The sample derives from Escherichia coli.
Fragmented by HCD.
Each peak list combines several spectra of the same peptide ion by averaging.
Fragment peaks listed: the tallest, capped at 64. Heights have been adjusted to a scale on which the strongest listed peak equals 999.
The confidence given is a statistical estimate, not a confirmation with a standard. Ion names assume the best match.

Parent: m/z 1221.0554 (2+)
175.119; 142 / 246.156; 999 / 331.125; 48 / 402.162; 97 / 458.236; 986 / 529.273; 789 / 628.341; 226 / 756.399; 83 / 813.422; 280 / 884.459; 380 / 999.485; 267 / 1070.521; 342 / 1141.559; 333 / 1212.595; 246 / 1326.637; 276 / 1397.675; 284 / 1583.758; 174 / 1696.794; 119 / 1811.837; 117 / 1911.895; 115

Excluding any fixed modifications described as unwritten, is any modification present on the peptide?
None.

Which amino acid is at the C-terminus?
The residue is arginine (R).

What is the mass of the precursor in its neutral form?
A neutral mass of 2440.096 Da follows from (m/z − 1.00728) × 2.

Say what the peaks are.
175.119 [y1 +R], 246.156 [y2 +A], 458.236 [y4 +PD], 529.273 [y5 +A], 628.341 [y6 +V], 756.399 [y7 +Q], 813.422 [y8 +G], 884.459 [y9 +A], 999.485 [y10 +D], 1070.521 [y11 +A], 1141.559 [y12 +A], 1212.595 [y13 +A], 1326.637 [y14 +N], 1397.675 [y15 +A], 1696.794 [y18 +NGQ], 1911.895 [y20 +TN], 331.125 [b4], 402.162 [b5 +A]

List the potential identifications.
ADSGAQTNNGQANAAADAGQVAPDAR, high

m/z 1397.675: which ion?
m/z: 1397.675 | Ion: y15 | Description: the last 15 residues (ANAAADAGQVAPDAR), charge 1+